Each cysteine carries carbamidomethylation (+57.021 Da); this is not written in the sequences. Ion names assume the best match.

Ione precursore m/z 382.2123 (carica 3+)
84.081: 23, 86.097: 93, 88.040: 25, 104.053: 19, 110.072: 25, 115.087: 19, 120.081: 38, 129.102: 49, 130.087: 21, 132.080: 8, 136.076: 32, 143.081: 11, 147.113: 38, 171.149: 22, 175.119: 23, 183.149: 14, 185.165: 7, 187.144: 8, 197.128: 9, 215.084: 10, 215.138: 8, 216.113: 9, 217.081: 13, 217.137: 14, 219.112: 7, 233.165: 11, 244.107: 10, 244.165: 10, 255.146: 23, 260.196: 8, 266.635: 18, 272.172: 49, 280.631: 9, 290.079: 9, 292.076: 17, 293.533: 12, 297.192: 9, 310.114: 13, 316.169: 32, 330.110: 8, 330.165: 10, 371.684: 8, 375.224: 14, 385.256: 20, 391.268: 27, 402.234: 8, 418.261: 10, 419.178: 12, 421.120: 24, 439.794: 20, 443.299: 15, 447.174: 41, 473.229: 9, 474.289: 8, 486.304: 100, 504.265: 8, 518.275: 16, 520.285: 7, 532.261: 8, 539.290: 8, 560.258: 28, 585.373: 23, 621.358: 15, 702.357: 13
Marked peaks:
  175.119 y1 +R
  272.172 y2 +P
  385.256 y3 +L
  486.304 y4 +T
  585.373 y5 +V
  418.261 y7 2+ +HL
  310.114 b3 +DGH
  447.174 b4 +H
  560.258 b5 +L
  280.631 b5 2+
  330.165 b6 2+ +V
  255.146 y2-NH3
  215.084 b4-H2O 2+
  371.684 b7-H2O 2+
  88.040 a1
  419.178 a4
  532.261 a5
  187.144 internal TL-CO
  197.128 internal TL-H2O
  215.138 internal TL
  86.097 imm(L/I)
  110.072 imm(H)
Proposed peptide: DGHHLVTLPR (almost certain, 99%)
Formula: C50H81N17O14
Backbone bonds with an ion: 7 of 9
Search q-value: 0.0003
Neutral mass: 1143.615 Da

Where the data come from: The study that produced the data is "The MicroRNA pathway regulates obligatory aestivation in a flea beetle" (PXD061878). The sample originates from Psylliodes chrysocephalus. Experimental condition: material: whole body, adult females (pool of 4). The peptides come from proteins digested with trypsin. Instrument: Q Exactive; fragmentation: HCD.